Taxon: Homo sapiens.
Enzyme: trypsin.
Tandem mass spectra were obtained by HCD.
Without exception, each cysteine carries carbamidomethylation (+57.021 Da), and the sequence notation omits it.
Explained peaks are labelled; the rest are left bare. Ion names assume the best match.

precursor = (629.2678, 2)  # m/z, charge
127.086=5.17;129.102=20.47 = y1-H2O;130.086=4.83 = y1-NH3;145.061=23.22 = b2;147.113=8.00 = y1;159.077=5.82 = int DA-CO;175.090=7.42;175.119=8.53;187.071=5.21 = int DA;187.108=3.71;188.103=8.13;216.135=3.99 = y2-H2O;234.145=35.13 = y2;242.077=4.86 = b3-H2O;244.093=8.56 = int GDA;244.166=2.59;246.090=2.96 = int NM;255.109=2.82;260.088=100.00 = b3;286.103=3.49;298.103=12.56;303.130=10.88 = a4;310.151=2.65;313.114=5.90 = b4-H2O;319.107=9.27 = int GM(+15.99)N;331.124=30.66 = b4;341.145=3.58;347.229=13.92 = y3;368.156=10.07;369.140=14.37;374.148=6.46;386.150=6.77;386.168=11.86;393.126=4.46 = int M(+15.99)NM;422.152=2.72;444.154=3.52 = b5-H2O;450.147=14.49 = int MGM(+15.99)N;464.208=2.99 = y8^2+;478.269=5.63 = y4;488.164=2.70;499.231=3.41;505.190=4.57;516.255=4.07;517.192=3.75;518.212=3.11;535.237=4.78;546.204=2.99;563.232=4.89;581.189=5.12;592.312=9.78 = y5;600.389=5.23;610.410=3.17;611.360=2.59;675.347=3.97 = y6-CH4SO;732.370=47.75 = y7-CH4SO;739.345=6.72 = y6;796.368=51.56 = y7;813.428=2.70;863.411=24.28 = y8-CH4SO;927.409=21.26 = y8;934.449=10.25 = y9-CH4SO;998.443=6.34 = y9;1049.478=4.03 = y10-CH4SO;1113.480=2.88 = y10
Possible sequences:
1. SGDAMGM(+15.99)NMISK - firm, 99%
PTMs: oxidation on M7 | Molecular formula: C48H84N14O19S3 | Error: +0.9 ppm | Explained intensity: 76% | Cleavages seen: 10 of 11 | Protein: 3-hydroxy-3-methylglutaryl-coenzyme A reductase (HMGCR, P04035) | Species: Homo sapiens